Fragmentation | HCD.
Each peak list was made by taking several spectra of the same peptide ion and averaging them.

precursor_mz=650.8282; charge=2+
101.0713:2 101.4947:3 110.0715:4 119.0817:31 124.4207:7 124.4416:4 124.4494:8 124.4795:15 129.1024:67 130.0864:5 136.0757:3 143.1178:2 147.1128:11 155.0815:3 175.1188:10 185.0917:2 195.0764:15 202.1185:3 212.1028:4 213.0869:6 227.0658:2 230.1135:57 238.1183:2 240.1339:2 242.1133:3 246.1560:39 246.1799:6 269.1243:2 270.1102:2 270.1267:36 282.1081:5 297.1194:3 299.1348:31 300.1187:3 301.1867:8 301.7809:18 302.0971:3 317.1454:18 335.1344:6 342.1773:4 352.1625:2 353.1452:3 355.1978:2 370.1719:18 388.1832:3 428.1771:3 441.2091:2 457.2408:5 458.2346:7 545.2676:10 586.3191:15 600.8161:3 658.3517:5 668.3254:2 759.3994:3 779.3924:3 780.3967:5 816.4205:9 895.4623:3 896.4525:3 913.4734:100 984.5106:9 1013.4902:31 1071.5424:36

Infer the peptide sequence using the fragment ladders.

Precursor m/z 650.8282 at 2+ works out to 1299.642 Da neutral mass.

We read the y series from the C-terminus, starting from water plus a proton (19.018):
y1 175.1188: +156.1010 = R
y2 246.1560: +71.0372 = A
y4 458.2346: +212.0786 = tentatively D + P, order unknown
y5 545.2676: +87.0330 = S
y6 658.3517: +113.0841 = L/I
y7 759.3994: +101.0477 = T
y8 816.4205: +57.0211 = G
y9 913.4734: +97.0529 = P
y10 984.5106: +71.0372 = A
y11 1071.5424: +87.0318 = S
Subtract the last y ion from the whole peptide (MH+): 229.11 = tentatively Q + T, order unknown

Here is the b series, read from the N-terminus and starting from a proton (1.007):
b2 230.1135: +229.1062 = tentatively Q + T, order unknown
b3 317.1454: +87.0319 = S
b4 388.1832: +71.0378 = A

These singly charged ions give only part of the sequence: [gap 229.1062]SAPGTLS[gap 212.0786]AR. Each L may be isoleucine.

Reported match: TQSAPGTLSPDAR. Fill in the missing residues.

TQ accounts for the 229.1062 gap (calc. 229.106).
PD accounts for the 212.0786 gap (calc. 212.080).
Whole peptide: calculated 1299.642 Da, measured 1299.642.

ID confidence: almost certain, 99%
Peak annotations: Imm-Q at 101.0713 | int(PG) at 155.0815 | y1 at 175.1188 | int(SP) at 185.0917 | a2 at 202.1185 | b2-18 at 212.1028 | b2-17 at 213.0869 | b2 at 230.1135 | y2 at 246.1560 | b3-18 at 299.1348 | b3-17 at 300.1187 | b3 at 317.1454 | b4-18 at 370.1719 | b4 at 388.1832 | y4-17 at 441.2091 | y9^2+ at 457.2408 | y4 at 458.2346 | y5 at 545.2676 | y6 at 658.3517 | y7 at 759.3994 | y8 at 816.4205 | y9-18 at 895.4623 | y9-17 at 896.4525 | y9 at 913.4734 | y10 at 984.5106 | y11 at 1071.5424